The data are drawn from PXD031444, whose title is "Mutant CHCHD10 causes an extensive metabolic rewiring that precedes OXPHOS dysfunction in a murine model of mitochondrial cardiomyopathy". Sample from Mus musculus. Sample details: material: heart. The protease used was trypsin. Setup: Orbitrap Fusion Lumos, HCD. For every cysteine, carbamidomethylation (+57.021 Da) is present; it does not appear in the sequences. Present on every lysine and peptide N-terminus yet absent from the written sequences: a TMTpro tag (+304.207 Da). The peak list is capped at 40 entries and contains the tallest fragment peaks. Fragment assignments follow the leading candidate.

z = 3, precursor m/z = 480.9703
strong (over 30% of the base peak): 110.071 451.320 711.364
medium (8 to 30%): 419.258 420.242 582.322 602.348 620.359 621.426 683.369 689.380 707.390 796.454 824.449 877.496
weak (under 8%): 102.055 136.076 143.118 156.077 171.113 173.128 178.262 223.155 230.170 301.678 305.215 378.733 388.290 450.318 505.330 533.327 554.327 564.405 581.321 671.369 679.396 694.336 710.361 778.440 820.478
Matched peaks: cleaved tag at 305.215; b1 at 420.242; y1 at 451.320; a2 at 505.330; b2 at 533.327; y2 at 564.405; b3-18 at 602.348; b3 at 620.359; y3 at 621.426; a4 at 679.396; b4-18 at 689.380; b4 at 707.390; b5 at 820.478; b6 at 877.496
Sequence: DISSIGLK
Confidence: confident
Runners-up: none
Mods: only the fixed ones
Elemental formula: C52[13C]14H115N11[15N]4O19
Monoisotopic mass: 1439.8845 Da
Precursor error: +3.2 ppm
Explained intensity: 36%
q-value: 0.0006
Protein match: Cullin-associated NEDD8-dissociated protein 1 (Cand1, Q6ZQ38)
Species: Mus musculus
Observed mass: 1439.889 Da
Order not fixed by the main ion series: none